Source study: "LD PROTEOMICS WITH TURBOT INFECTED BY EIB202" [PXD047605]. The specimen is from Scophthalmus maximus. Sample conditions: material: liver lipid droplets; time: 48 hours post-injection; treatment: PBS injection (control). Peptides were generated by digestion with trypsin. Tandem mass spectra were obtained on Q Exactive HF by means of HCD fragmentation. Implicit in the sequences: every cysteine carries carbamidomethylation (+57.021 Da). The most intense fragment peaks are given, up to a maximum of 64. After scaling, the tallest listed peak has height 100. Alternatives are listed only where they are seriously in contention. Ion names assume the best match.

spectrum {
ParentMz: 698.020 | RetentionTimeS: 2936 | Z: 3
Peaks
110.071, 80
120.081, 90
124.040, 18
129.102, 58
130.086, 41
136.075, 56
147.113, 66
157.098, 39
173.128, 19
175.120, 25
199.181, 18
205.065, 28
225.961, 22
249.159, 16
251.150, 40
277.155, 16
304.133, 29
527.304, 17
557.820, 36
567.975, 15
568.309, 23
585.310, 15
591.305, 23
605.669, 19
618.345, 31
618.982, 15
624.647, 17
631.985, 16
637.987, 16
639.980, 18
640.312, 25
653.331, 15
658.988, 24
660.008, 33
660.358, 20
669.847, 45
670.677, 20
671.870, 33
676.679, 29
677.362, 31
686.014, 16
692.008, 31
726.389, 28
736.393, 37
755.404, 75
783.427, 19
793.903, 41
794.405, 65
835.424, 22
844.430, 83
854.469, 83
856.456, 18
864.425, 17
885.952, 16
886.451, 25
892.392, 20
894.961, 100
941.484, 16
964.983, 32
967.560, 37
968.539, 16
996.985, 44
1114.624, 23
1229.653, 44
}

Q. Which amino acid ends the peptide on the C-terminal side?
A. Lysine (K).

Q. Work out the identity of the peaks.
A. 894.961 -> y15^2 | 120.081 -> immonium F | 854.469 -> y7 | 844.430 -> y14^2 | 110.071 -> immonium H | 755.404 -> y6 | 147.113 -> y1 | 794.405 -> y13^2 M+1 | 129.102 -> a2 | 996.985 -> y17^2 | 1229.653 -> y10 | 793.903 -> y13^2 | 130.086 -> y1-NH3 | 157.098 -> b2 | 967.560 -> y8 | 736.393 -> y12^2 | 557.820 -> y9^2 | 671.870 -> y11^2 | 964.983 -> y17-CH4SO^2 | 692.008 -> prec-H2O^3 | 618.345 -> y5 | 304.133 -> b3 | 676.679 -> prec-CH4SO^3 | 205.065 -> GM(+15.99) internal | 886.451 -> y15-NH3^2 | 1114.624 -> y9 | 835.424 -> y14-H2O^2 | 885.952 -> y15-H2O^2

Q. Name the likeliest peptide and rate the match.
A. VGM(+15.99)TTDEIDFIVHQETIK (confidence 90%)